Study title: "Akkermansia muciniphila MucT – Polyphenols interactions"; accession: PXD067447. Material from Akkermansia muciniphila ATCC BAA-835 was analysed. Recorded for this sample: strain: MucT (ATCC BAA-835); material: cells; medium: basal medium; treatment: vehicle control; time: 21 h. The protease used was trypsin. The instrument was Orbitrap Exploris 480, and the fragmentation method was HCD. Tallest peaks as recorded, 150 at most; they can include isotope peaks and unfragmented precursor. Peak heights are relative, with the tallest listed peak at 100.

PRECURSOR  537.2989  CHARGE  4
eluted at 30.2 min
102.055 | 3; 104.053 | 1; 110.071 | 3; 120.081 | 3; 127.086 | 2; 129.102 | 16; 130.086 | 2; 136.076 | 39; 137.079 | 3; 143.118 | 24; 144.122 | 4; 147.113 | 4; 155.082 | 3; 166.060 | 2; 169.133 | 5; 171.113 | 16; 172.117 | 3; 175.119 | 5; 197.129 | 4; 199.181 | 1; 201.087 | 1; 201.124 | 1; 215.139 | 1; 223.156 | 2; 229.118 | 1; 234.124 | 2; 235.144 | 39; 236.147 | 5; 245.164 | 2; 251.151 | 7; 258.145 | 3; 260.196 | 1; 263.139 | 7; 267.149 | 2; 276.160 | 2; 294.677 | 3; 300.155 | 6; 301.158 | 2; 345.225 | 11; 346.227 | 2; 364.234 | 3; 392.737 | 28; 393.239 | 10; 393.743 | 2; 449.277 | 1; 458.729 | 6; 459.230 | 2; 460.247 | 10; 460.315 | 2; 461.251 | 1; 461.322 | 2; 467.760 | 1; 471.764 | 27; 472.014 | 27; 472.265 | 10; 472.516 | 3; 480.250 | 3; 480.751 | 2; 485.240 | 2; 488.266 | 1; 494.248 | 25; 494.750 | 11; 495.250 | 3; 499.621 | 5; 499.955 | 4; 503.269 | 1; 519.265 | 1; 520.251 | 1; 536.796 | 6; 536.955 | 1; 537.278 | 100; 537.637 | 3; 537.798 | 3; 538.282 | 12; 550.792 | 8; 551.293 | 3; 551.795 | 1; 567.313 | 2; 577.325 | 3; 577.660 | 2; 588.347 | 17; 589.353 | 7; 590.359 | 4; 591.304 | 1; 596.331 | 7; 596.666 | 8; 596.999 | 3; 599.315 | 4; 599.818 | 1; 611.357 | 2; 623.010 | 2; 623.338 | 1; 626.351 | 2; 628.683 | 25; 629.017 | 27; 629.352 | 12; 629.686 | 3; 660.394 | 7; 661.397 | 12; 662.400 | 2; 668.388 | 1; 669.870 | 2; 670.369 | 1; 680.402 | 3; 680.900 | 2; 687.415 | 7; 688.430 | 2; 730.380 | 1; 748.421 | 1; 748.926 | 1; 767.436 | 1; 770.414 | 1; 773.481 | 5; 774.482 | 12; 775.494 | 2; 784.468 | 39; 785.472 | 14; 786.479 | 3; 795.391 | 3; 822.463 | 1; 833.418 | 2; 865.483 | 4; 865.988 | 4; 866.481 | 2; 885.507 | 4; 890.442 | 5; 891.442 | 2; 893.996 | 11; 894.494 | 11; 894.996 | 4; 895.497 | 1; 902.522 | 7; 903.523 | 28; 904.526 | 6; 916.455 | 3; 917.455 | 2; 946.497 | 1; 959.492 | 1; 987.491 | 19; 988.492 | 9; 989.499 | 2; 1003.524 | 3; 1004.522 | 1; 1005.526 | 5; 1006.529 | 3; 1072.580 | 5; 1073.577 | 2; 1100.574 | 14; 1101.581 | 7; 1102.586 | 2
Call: YVPGSFERLEAIPVKDGLR - confident, 99%
Modifications: none
Precursor mass error: +3.8 ppm
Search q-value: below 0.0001
Source protein: Glycosyl hydrolase family 98 putative carbohydrate binding module (Amuc_1438, B2UKY7)
Location: 328-346
Observed mass: 2145.166 Da
Order not shown by the fragments: Y1-V2, S5-A11, G17-L18
Identified fragments: 102.055 (imm(E)), 120.081 (imm(F)), 136.076 (imm(Y)), 137.079 (imm(Y) isotope), 175.119 (y1+), 235.144 (a2+), 236.147 (a2+ isotope), 263.139 (b2+), 294.677 (y5++), 345.225 (y3+), 346.227 (y3+ isotope), 392.737 (y7++), 393.239 (y7++ isotope), 393.743 (y7++ 2nd isotope), 449.277 (y8++), 460.247 (y4+), 461.251 (y4+ isotope), 471.764 (y17++++), 472.014 (y17++++ isotope), 472.265 (y17++++ 2nd isotope), 472.516 (y17++++ 3rd isotope), 520.251 (int(SFER)), 577.325 (y15+++), 577.660 (y15+++ isotope), 588.347 (y5+), 596.331 (y16+++), 596.666 (y16+++ isotope), 596.999 (y16+++ 2nd isotope), 628.683 (y17+++), 629.017 (y17+++ isotope), 629.352 (y17+++ 2nd isotope), 629.686 (y17+++ 3rd isotope), 687.415 (y6+), 730.380 (b13++), 767.436 (y7-NH3+), 784.468 (y7+), 785.472 (y7+ isotope), 786.479 (y7+ 2nd isotope), 865.483 (y15++), 865.988 (y15++ isotope), 893.996 (y16++), 894.494 (y16++ isotope), 894.996 (y16++ 2nd isotope), 895.497 (y16++ 3rd isotope)
Further peaks fit a co-eluting peptide: AVELAESILK, charge 2, m/z 536.82; its peaks: 147.113 (y1+), 171.113 (b2+), 260.196 (y2+), 300.155 (b3+), 460.315 (y4+), 589.353 (y5+), 660.394 (y6+), 773.481 (y7+), 902.522 (y8+)